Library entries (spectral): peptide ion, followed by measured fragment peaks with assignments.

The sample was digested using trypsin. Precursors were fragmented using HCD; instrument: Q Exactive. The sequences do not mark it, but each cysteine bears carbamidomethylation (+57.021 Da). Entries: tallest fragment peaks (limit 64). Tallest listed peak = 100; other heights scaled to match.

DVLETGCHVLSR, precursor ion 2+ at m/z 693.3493
102.526   11
143.652   13
168.166   13
187.093   12
187.108   84 <a2>
197.776   12
209.139   14
215.104   90 <b2>
215.138   24 <int LE-CO>
221.003   13
243.135   40 <int LE>
247.108   20
262.152   23 <y2>
265.118   19
328.188   28 <b3>
375.235   29 <y3>
459.606   15
465.234   25 <y8 2+>
467.233   23
474.304   20 <y4>
520.755   18 <y9-H2O 2+>
529.755   19 <y9 2+>
540.870   14
549.625   19
586.299   59 <y10 2+>
675.326   23
738.418   25
828.411   61 <y7>
929.462   100 <y8>
1058.501   59 <y9>
1081.296   15
1171.587   35 <y10>
1248.901   19
Estimated confidence: 0.99

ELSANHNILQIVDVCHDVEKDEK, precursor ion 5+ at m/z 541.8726
186.170   13
187.108   23 <int VD-CO>
197.130   68
197.146   13
213.161   21 <int IV>
215.103   17 <int VD>
215.140   38 <a2>
225.124   22 <b2-H2O>
240.134   18
252.109   22 <int NH>
258.146   46 <y2-H2O>
260.162   21
276.156   36 <y2>
285.136   11
288.203   38
296.150   13
339.170   14
361.703   19
391.179   15 <y3>
400.164   20
408.706   21
411.226   15
422.708   14 <y7-H2O 2+>
431.215   23 <b8-H2O 2+>
485.248   14
491.562   13 <y12 3+>
514.206   40
516.315   37
524.224   18
550.460   13
565.940   24
580.261   32 <y9 2+>
615.385   31
620.290   14
629.790   24 <y10 2+>
630.305   21 <y5-H2O>
637.305   35
648.315   20 <y5>
648.836   16
687.308   100 <y11 2+>
706.355   59
727.833   14 <y12-H2O 2+>
730.414   73
736.840   45 <y12 2+>
738.057   30
748.342   70 <b7-H2O>
750.394   19
763.394   20
793.379   48 <y13 2+>
809.572   17
833.426   17
855.337   15
861.427   72 <b8-H2O>
862.420   61 <y7>
878.449   22
879.441   22 <b8>
898.509   82
899.501   27
999.468   24 <y8>
1000.486   18
1009.507   20
1012.536   38
1866.683   25
2042.881   16
Estimated confidence: 0.99